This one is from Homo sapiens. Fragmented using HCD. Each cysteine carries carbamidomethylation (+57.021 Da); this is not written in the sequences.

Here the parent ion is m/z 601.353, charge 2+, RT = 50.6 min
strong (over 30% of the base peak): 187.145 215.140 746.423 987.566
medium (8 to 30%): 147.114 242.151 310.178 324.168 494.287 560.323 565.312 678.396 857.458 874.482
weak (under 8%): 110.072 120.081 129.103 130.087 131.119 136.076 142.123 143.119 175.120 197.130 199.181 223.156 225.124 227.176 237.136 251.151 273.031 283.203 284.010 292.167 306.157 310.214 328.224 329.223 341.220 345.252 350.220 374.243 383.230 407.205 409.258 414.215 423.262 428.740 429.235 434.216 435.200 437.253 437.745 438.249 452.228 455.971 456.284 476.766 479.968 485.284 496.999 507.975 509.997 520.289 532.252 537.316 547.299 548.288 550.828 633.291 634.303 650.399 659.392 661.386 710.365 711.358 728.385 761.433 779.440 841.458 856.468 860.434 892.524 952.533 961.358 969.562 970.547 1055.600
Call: TLLQSVHIYK (confident, 99%)
Mods: none | Share of listed intensity explained: 80% | Measured neutral mass: 1200.691 Da
Annotated peaks: 110.072 [immonium H], 129.103 [y1-H2O], 130.087 [y1-NH3], 136.076 [immonium Y], 147.114 [y1], 187.145 [a2], 197.130 [b2-H2O], 199.181 [int(LL-CO)], 215.140 [b2], 223.156 [int(HI-CO)], 227.176 [int(LL)], 237.136 [int(VH)], 242.151 [int(LQ)], 251.151 [int(HI)], 292.167 [y2-H2O], 306.157 [int(SVH-H2O)], 310.178 [y2], 310.214 [b3-H2O], 324.168 [int(SVH)], 328.224 [b3], 350.220 [int(VHI)], 414.215 [int(HIY)], 423.262 [y3], 428.740 [y7-H2O^2+], 429.235 [y7-NH3^2+], 437.253 [int(SVHI)], 437.745 [y7^2+], 452.228 [int(QSVH)], 456.284 [b4], 485.284 [y8-H2O^2+], 494.287 [y8^2+], 550.828 [y9^2+], 560.323 [y4], 659.392 [y5], 746.423 [y6], 761.433 [b7-H2O], 779.440 [b7], 856.468 [y7-H2O], 857.458 [y7-NH3], 874.482 [y7], 892.524 [b8], 969.562 [y8-H2O], 970.547 [y8-NH3], 987.566 [y8], 1055.600 [b9]